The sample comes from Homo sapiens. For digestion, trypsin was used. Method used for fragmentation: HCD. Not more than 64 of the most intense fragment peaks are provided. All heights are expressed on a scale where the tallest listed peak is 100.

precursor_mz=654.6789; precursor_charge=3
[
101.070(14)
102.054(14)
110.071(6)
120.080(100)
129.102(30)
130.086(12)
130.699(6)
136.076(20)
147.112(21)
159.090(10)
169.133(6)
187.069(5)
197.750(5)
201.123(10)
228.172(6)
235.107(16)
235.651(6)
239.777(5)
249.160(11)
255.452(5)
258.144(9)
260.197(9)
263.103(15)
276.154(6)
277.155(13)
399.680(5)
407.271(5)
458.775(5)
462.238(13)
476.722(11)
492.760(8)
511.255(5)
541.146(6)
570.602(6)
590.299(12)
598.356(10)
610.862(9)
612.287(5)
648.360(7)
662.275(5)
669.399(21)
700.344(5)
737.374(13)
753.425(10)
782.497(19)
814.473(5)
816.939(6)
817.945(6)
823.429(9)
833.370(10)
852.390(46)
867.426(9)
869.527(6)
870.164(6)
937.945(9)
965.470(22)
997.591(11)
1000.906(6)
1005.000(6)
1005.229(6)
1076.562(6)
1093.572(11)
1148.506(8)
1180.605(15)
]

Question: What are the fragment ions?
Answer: 101.070 immonium Q; 102.054 immonium E; 120.080 immonium F; 129.102 y1-H2O; 130.086 y1-NH3; 147.112 y1; 159.090 immonium W; 201.123 LS internal; 228.172 b2; 235.107 DF-CO internal; 258.144 y2-H2O; 263.103 DF internal; 276.154 y2; 462.238 y3; 590.299 y4; 598.356 b5; 669.399 b6; 737.374 y5; 852.390 y6; 965.470 y7

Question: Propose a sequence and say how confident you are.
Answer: VKLQEALSQLDFQWEK (99%)

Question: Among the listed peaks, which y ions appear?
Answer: y1, y2, y3, y4, y5, y6 and y7.